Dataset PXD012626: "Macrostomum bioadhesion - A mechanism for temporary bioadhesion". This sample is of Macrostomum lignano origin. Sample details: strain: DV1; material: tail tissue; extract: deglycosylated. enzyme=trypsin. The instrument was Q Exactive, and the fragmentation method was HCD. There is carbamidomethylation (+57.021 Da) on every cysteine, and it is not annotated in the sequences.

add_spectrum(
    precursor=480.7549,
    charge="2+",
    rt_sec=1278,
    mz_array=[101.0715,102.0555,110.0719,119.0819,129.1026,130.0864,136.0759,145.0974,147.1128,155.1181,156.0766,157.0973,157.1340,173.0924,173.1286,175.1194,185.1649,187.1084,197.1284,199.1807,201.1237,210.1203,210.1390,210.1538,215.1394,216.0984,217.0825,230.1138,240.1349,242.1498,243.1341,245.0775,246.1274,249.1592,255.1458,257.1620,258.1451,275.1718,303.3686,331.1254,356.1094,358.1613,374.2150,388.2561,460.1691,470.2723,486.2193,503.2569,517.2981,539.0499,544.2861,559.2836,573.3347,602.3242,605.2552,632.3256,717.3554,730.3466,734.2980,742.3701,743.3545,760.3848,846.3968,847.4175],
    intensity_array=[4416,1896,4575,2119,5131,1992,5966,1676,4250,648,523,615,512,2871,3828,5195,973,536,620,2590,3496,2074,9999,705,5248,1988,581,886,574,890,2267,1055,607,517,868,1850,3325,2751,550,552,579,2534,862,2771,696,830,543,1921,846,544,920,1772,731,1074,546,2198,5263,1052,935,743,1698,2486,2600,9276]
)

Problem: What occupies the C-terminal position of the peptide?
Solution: The residue is lysine (K).

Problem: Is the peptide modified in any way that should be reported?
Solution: No modifications to list.

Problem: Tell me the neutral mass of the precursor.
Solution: Take the m/z, subtract 1.00728, multiply what remains by 2, and you get 959.495 Da.

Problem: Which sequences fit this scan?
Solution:
- ISQDELQK (99%)

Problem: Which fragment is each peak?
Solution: Q immonium 101.0715; E immonium 102.0555; y1-18 129.1026; y1-17 130.0864; y1 147.1128; a2 173.1286; b2 201.1237; y2-18 257.1620; y2-17 258.1451; y2 275.1718; int(SQD) 331.1254; int(DEL) 358.1613; y3 388.2561; int(SQDE) 460.1691; int(QDEL) 486.2193; y4 517.2981; y5 632.3256; y6-18 742.3701; y6-17 743.3545; y6 760.3848; y7 847.4175

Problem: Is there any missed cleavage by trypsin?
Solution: No site was missed.